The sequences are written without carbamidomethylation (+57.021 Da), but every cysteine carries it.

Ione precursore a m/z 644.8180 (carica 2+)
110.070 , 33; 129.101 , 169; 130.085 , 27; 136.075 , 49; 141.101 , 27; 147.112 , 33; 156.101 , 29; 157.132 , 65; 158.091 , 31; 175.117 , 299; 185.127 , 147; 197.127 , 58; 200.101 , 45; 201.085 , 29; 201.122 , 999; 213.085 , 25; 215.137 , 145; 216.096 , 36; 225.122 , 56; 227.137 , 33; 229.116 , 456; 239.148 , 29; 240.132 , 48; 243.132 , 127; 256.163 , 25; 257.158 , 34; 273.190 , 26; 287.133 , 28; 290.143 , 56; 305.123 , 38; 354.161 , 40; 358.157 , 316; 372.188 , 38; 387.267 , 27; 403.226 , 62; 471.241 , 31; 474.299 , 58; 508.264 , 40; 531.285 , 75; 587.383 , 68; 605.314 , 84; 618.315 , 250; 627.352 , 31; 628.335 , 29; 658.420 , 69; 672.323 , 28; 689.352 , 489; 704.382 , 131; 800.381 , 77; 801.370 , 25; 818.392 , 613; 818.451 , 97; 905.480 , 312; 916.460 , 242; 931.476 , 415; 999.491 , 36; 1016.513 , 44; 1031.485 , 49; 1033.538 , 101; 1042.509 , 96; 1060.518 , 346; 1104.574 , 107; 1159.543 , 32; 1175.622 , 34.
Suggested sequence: DIELEASQLDR - 0.90
PTMs: none
Formula: C53H89N15O22
Calculated monoisotopic mass: 1287.6307 Da
Share of listed intensity explained: 67%
Backbone bonds with an ion: 9 of 10
Source protein: Structural maintenance of chromosomes protein 1B (SMC1B, Q8NDV3)
Location: 364-374
Interpreted peaks: y1-NH3 = 158.091 | y1 = 175.117 | internal EA = 201.085 | a2 = 201.122 | internal IE-CO = 215.137 | internal SQ = 216.096 | internal IE-H2O = 225.122 | b2 = 229.116 | internal IE = 243.132 | internal ASQ = 287.133 | y2 = 290.143 | b3 = 358.157 | y3 = 403.226 | b4 = 471.241 | y4 = 531.285 | y5 = 618.315 | y6-NH3 = 672.323 | y6 = 689.352 | y7-H2O = 800.381 | y7-NH3 = 801.370 | y7 = 818.392 | y8 = 931.476 | b9 = 999.491 | y9-H2O = 1042.509 | y9 = 1060.518

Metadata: Sampled organism(s): Homo sapiens. Conditions of this sample: clinical group: histologically normal; time: adult; material: ovary; extract: SDS-PAGE gel protein fractionation; method: gel fractionation, LTQ Orbitrap Elite; fraction: 06. Digestion was done with trypsin. The spectra were recorded with HCD fragmentation.